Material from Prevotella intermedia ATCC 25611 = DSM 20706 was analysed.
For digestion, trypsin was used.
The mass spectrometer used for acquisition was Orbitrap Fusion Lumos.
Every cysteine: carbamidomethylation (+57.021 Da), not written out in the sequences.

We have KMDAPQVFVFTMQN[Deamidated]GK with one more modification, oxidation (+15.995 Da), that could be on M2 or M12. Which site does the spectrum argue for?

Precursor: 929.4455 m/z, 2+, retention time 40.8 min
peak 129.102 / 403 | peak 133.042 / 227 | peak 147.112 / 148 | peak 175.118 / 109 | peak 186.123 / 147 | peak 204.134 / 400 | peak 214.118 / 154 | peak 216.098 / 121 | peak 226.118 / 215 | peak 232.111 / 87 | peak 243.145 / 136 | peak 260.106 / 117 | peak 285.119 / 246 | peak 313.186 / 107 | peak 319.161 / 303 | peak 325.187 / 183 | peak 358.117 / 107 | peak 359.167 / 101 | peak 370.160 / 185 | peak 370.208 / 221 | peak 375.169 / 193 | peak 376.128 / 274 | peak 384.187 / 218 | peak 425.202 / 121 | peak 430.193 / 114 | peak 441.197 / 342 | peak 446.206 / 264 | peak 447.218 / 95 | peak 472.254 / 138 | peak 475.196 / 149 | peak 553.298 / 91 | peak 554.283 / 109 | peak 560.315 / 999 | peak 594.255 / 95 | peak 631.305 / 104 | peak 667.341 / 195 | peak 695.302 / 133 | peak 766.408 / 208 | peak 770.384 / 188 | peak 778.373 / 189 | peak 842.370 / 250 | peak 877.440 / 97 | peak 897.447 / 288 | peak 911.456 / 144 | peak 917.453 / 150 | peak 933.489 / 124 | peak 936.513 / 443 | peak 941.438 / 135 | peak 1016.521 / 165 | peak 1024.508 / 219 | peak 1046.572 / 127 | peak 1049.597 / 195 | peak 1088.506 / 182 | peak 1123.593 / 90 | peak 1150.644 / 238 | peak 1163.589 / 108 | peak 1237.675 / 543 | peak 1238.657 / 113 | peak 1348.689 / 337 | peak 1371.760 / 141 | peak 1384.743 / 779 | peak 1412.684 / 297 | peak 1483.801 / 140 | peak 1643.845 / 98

The modified site is M12, giving KMDAPQVFVFTM[Oxidation]QN[Deamidated]GK. Putting the modification on M12 matches b4 at 446.206, y7 at 842.370 and y12 at 1412.684; putting it on M2 does not.

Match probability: 99%
Fragment matches: 129.10 is y1-H2O; 147.11 is y1; 186.12 is y2-H2O; 204.13 is y2; 319.16 is y3; 325.19 is internal-PQV; 375.17 is b3; 430.19 is y4-NH3; 446.21 is b4; 447.22 is y4; 472.25 is internal-PQVF; 594.26 is y5; 631.31 is y6-CH4SO; 695.30 is y6; 770.38 is b7; 778.37 is y7-CH4SO; 842.37 is y7; 877.44 is y8-CH4SO; 897.45 is prec-CH4SO++; 917.45 is b8; 941.44 is y8; 1016.52 is b9; 1024.51 is y9-CH4SO; 1088.51 is y9; 1163.59 is b10; 1348.69 is y12-CH4SO; 1412.68 is y12